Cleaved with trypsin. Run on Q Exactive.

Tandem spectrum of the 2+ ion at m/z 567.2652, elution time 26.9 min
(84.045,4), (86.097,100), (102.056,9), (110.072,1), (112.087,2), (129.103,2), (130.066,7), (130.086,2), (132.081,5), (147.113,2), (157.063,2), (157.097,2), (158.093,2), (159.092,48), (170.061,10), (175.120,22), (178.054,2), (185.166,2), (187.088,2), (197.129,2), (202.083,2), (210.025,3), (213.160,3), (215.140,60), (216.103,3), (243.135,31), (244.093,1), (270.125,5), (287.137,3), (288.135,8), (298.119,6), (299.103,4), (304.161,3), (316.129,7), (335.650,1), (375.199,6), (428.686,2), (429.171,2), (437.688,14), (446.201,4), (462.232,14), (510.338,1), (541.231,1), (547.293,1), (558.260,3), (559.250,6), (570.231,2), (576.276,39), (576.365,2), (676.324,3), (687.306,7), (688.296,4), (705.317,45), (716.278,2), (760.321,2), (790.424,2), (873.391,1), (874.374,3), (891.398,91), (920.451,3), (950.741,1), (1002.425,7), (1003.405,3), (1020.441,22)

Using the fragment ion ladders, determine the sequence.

Neutral mass 1132.516 Da (precursor m/z 567.2652, 2+).

y series, C-terminal residue first, counted from water plus a proton (19.018):
y1 175.120: +156.102 = R
y2 304.161: +129.041 = E
y3 375.199: +71.038 = A
y4 462.232: +87.033 = S
y5 576.276: +114.044 = N
y6 705.317: +129.041 = E
y7 891.398: +186.081 = W
y8 1020.441: +129.043 = E
Final y -> MH+: 113.08 = L/I

b ions read from the N-terminal end; the starting point is a proton (1.007):
b2 243.135: +242.128 = a mass that would fit E + L/I, or K + N
b4 558.260: +315.125 = a mass that would fit E + W

Peptide: IEWENSAER | calculated mass: 1132.515 Da. These steps cannot tell L from I.

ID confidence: firm
Fragment assignments:
ion	m/z
y1 +R	175.120
y2 +E	304.161
y3 +A	375.199
y4 +S	462.232
y5 +N	576.276
y6 +E	705.317
y7 +W	891.398
y7(2+)	446.201
y8 +E	1020.441
b2 +IE	243.135
b4 +WE	558.260
y1-17	158.093
y2-17	287.137
y5-17	559.250
y6-18	687.306
y6-17	688.296
y7-18	873.391
y7-17	874.374
y7-17(2+)	437.688
y8-18	1002.425
y8-17	1003.405
a2	215.140
internal NS	202.083
internal EN	244.093
internal EW-28	288.135
internal EW-18	298.119
internal EW	316.129
imm(E-18)	84.045
imm(L/I)	86.097
imm(E)	102.056
imm(R-17)	112.087
imm(W)	159.092